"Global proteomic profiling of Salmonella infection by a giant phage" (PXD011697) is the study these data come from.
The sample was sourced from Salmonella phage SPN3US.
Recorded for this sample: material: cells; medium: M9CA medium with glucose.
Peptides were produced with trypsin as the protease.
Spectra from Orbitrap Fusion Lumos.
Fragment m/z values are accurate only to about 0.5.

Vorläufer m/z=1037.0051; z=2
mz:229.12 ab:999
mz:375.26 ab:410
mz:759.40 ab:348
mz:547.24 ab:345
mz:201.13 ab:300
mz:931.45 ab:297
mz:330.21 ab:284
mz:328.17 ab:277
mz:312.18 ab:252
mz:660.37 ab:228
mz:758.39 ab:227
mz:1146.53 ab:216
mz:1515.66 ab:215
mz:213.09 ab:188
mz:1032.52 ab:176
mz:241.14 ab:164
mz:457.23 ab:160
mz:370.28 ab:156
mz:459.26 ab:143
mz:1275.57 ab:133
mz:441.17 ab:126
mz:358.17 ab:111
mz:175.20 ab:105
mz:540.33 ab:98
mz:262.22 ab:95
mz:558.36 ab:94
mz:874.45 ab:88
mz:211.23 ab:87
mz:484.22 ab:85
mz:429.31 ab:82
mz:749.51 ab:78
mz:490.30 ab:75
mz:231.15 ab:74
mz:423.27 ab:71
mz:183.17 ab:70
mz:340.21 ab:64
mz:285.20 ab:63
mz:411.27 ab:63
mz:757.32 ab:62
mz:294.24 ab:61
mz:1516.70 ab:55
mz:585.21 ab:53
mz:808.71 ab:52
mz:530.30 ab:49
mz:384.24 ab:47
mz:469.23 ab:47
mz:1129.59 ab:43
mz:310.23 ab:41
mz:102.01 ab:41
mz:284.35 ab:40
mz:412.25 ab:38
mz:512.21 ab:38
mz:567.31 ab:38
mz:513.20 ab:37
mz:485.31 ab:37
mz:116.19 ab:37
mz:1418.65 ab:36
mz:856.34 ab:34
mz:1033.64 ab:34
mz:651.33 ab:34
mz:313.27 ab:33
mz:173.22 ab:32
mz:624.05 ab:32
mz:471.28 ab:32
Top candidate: VEVETPE(me)ENTGDVIGDLSR
Assignment confidence: moderate
Other contenders: VEVETPEE(me)NTGDVIGDLSR, very low
Too few site-determining ions to place the modification firmly.
Observed mass: 2071.996 Da
Assignments for the leading candidate: 175.20: y1+ +R, 262.22: y2+ +S, 375.26: y3+ +L, 490.30: y4+ +D, 547.24: y5+ +G, 660.37: y6+ +I, 759.40: y7+ +V, 874.45: y8+ +D, 931.45: y9+ +G, 1032.52: y10+ +T, 1146.53: y11+ +N, 1275.57: y12+ +E, 1418.65: y13+ +E(me), 1515.66: y14+ +P, 758.39: y14++, 229.12: b2+ +VE, 328.17: b3+ +V, 457.23: b4+ +E, 558.36: b5+ +T, 358.17: y3-NH3+, 856.34: y8-H2O+, 1129.59: y11-NH3+, 749.51: y14-H2O++, 211.23: b2-H2O+, 310.23: b3-H2O+, 540.33: b5-H2O+, 201.13: a2+, 429.31: a4+, 1033.64: y10+ isotope, 1516.70: y14+ isotope